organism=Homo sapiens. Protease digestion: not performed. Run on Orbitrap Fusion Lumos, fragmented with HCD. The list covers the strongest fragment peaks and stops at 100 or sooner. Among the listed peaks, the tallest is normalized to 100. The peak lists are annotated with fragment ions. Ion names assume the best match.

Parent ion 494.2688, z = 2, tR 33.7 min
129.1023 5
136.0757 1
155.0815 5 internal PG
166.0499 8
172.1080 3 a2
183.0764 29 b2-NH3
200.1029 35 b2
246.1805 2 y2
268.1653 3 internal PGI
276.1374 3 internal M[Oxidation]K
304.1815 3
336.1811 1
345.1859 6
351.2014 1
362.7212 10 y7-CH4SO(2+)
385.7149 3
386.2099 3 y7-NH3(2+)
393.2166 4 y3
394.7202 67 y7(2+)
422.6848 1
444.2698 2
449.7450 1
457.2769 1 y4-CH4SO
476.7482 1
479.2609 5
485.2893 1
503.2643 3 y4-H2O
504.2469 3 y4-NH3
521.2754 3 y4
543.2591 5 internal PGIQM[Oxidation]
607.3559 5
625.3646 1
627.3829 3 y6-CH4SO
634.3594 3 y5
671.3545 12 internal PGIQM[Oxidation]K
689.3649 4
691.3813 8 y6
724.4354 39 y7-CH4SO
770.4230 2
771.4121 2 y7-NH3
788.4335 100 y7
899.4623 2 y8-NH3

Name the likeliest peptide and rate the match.
* AQPGIQM[Oxidation]KV (confidence 99%)

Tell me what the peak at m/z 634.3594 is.
The peak at m/z 634.3594 is y5: the last 5 residues (IQMKV), charge 1+.

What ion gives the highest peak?
m/z 788.4335 = y7; the last 7 residues (PGIQMKV), charge 1+.

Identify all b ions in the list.
b2.